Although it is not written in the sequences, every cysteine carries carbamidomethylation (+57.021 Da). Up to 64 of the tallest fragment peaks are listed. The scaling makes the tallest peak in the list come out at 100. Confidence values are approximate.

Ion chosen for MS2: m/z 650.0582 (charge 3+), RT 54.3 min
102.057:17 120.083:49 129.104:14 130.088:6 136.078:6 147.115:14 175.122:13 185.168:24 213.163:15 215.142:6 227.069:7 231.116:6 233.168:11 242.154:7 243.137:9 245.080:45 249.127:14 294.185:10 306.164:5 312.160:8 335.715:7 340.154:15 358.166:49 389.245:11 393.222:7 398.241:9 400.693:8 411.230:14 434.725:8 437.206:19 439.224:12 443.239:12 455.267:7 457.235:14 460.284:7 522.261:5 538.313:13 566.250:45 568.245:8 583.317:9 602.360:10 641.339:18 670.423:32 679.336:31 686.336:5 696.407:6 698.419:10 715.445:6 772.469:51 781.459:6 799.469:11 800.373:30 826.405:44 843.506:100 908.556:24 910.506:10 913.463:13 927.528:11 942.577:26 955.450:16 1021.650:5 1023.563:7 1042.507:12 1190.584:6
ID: VILKDEPLLQEPLALEK
Assignment confidence: 99%
Chemical formula: C90H154N20O27; Error: +12.1 ppm; Intensity explained: 23%; Bonds covered: 10 of 16; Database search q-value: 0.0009; Protein match: UPF0637 protein CNY62_02315 (CNY62_02315, A0A1D2LTP5); Protein's organism: Brochothrix thermosphacta; Neutral mass: 1947.153 Da; Order taken from the database: V1-I2, L3-E6, P12-L13, L15-E16
Matched peaks: {"670.423": "y6", "908.556": "b8", "185.168": "a2", "102.057": "imm(E)", "213.163": "b2", "129.104": "y1-H2O", "147.115": "y1", "799.469": "y7", "927.528": "y8", "389.245": "y3", "910.506": "y8-NH3", "698.419": "b6", "398.241": "b7++", "455.267": "y8-H2O++", "335.715": "y6++", "460.284": "y4", "781.459": "y7-H2O", "130.088": "y1-NH3", "1021.650": "b9"}
Likely also present: EDLVAGLNVELK [z=2] - b2 245.080, b3 358.166, b4 457.235, y5 602.360, y6 715.445, y7 772.469, y8 843.506, y9 942.577

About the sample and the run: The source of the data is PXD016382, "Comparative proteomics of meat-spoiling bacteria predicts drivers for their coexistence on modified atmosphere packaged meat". Recorded for this sample: material: bacterial cells; medium: meat simulation medium; time: exponential growth phase. The digestion used trypsin. Tandem mass spectra were obtained on Q Exactive HF-X by means of HCD fragmentation.